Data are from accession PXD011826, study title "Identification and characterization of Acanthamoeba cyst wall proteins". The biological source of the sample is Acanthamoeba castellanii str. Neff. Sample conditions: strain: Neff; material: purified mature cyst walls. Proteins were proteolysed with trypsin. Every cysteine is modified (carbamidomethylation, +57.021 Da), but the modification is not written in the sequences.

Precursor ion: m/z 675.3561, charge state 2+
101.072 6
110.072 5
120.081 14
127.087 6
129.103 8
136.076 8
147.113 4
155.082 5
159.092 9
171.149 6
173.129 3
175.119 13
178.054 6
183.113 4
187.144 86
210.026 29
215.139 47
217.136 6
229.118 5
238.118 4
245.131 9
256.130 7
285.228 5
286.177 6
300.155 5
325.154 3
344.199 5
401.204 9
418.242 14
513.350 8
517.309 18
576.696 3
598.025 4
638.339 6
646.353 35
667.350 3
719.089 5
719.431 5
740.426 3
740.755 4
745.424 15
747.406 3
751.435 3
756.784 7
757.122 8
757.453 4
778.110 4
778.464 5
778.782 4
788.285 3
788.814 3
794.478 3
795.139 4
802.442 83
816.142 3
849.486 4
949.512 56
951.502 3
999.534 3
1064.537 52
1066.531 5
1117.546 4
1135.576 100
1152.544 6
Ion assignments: 175.119: y1 +R, 418.242: y4 +GSV, 517.309: y5 +V, 646.353: y6 +E, 745.424: y7 +V, 802.442: y8 +G, 949.512: y9 +F, 1064.537: y10 +D, 1135.576: y11 +A, 215.139: b2 +TL, 286.177: b3 +A, 401.204: b4 +D, 187.144: a2, 229.118: internal VE, 300.155: internal LAD, 120.081: imm(F)
Plausible peptides:
- TLADFGVEVGSVR	firm, 99%
Modified residues: none; Monoisotopic mass: 1348.6987 Da; Explained intensity: 68%; Backbone bonds with an ion: 9 of 12; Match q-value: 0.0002; Protein: Uncharacterized protein (ACA1_352500, L8GWD2); Residues: 66-78; Residues whose order the peaks leave open: T1-L2, G10-V12